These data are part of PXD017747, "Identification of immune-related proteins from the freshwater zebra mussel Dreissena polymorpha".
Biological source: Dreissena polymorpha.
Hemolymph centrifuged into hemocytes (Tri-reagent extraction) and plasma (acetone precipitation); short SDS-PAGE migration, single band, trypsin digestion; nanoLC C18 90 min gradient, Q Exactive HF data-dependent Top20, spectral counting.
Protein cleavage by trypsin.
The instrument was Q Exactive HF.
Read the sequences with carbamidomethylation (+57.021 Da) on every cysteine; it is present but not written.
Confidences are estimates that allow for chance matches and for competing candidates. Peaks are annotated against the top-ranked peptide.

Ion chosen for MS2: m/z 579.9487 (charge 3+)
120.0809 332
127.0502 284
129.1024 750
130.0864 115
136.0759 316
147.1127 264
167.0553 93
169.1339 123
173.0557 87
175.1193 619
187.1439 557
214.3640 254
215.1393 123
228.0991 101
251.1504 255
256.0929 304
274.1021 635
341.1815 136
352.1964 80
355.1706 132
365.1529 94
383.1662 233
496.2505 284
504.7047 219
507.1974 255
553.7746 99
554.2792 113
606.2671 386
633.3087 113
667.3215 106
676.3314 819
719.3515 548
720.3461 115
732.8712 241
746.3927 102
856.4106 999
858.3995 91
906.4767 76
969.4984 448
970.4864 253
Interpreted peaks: y1 +R 175.1193; y4 +CGD 507.1974; y5 +V 606.2671; y6 +L 719.3515; y7 +H 856.4106; y8 +L 969.4984; y9²⁺ +H 553.7746; y12²⁺ +GST 676.3314; y13²⁺ +I 732.8712; b2 +GD 173.0557; b3 +T 274.1021; y12-H2O²⁺ 667.3215; b3-H2O 256.0929; internal-TI-CO 187.1439; internal-TI 215.1393; internal-HL 251.1504; internal-THL 352.1964; internal-GSTH 383.1662; y9²⁺ 13C 554.2792
Peptide candidates:
1. GDTIGSTHLHLVCGDR - high, 99%
Formula: C71H116N24O25S
Theoretical neutral mass: 1736.8264 Da
Cleavages seen: 10 of 15
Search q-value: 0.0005
Organism: Dreissena polymorpha
Measured neutral mass: 1736.824 Da